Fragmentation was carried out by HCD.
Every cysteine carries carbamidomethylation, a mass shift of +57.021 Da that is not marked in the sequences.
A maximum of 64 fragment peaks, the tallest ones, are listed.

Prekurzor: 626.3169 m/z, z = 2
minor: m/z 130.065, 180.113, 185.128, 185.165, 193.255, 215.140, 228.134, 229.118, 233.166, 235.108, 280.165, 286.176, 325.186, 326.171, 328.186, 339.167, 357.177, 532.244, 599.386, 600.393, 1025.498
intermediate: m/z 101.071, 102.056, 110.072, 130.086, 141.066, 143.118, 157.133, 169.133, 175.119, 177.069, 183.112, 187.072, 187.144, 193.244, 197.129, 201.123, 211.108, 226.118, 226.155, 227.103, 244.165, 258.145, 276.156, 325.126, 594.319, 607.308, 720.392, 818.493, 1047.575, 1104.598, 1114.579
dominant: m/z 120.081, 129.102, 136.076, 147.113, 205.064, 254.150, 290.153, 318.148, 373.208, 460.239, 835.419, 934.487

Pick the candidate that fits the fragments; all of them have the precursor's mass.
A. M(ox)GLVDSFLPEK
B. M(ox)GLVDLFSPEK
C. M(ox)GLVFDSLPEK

B; M(ox)GLVDLFSPEK.

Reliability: almost certain, 99%
Interpreted peaks: 102.06 is Imm-E, 120.08 is Imm-F, 129.10 is y1-H2O+, 130.09 is y1-NH3+, 141.07 is b2-CH4SO+, 147.11 is y1+, 177.07 is a2+, 201.12 is int. DL-CO, 205.06 is b2+, 227.10 is int. PE, 229.12 is int. DL, 235.11 is int. FS, 254.15 is b3-CH4SO+, 258.15 is y2-H2O+, 276.16 is y2+, 290.15 is a3+, 318.15 is b3+, 328.19 is int. LVD, 373.21 is y3+, 460.24 is y4+, 532.24 is b5+, 594.32 is p-CH4SO++, 607.31 is y5+, 720.39 is y6+, 835.42 is y7+, 934.49 is y8+, 1047.58 is y9+, 1104.60 is y10+